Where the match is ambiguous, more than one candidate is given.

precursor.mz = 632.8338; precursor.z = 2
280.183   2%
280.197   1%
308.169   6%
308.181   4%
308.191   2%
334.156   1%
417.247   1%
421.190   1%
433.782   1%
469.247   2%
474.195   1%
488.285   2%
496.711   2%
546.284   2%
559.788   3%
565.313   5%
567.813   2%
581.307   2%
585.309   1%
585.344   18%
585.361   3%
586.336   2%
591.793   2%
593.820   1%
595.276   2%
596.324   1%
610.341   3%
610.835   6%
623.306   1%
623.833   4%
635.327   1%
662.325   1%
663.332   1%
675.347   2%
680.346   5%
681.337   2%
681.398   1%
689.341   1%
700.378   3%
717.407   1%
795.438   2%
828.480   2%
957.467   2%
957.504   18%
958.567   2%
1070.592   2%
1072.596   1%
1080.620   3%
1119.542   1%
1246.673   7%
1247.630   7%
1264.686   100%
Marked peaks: {"y3 +LER": 417.25, "y4 +A": 488.29, "y5 +P": 585.34, "y8 +EKD": 957.50, "y9 +I": 1070.59, "b2 +H[Carbamidomethyl]I": 308.17, "b4 +EK": 565.31, "b5 +D": 680.35, "b5-H2O": 662.33, "precursor-H2O++": 623.83}
Best match: H[Carbamidomethyl]IEKDPALER, tentative, 55%; [Carbamidomethyl]-HIEKDPALER, doubtful, 35%
Observed mass: 1263.653 Da

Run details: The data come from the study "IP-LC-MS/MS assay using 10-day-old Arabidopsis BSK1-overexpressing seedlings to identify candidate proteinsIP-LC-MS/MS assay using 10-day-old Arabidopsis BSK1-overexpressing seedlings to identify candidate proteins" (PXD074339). Sample from Arabidopsis thaliana. Sample details: material: seedlings; time: 10 days; extract: anti-GFP immunoprecipitation. Digest: trypsin. Spectra were recorded on timsTOF Pro using CID fragmentation.